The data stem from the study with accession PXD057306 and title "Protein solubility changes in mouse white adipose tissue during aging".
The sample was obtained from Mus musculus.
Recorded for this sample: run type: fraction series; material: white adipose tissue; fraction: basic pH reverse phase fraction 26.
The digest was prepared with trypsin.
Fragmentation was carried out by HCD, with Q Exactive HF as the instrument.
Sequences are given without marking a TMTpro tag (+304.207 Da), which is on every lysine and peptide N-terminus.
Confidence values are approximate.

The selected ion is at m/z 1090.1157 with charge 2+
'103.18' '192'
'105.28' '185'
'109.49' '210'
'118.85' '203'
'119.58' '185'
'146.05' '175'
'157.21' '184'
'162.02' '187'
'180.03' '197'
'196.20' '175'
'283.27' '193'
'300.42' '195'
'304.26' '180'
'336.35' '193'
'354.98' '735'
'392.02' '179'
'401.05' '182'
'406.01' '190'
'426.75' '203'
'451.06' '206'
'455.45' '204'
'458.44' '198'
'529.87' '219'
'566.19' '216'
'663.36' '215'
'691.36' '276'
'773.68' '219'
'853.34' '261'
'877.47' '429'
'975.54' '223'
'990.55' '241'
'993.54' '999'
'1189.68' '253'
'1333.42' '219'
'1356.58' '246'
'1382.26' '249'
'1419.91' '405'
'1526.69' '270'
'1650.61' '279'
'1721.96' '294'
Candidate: GDVDVSIPNIEGDLK, low, 60%
Observed mass: 2178.217 Da
Interpreted peaks:
'103.18' '192' "unknown"
'105.28' '185' "unknown"
'109.49' '210' "unknown"
'118.85' '203' "unknown"
'119.58' '185' "unknown"
'146.05' '175' "unknown"
'157.21' '184' "unknown"
'162.02' '187' "unknown"
'180.03' '197' "unknown"
'196.20' '175' "unknown"
'283.27' '193' "unknown"
'300.42' '195' "unknown"
'304.26' '180' "unknown"
'336.35' '193' "unknown"
'354.98' '735' "unknown"
'392.02' '179' "unknown"
'401.05' '182' "unknown"
'406.01' '190' "unknown"
'426.75' '203' "unknown"
'451.06' '206' "unknown"
'455.45' '204' "unknown"
'458.44' '198' "unknown"
'529.87' '219' "unknown"
'566.19' '216' "unknown"
'663.36' '215' "a4"
'691.36' '276' "b4"
'773.68' '219' "unknown"
'853.34' '261' "unknown"
'877.47' '429' "b6"
'975.54' '223' "unknown"
'990.55' '241' "b7"
'993.54' '999' "unknown"
'1189.68' '253' "y8"
'1333.42' '219' "unknown"
'1356.58' '246' "unknown"
'1382.26' '249' "unknown"
'1419.91' '405' "unknown"
'1526.69' '270' "unknown"
'1650.61' '279' "unknown"
'1721.96' '294' "unknown"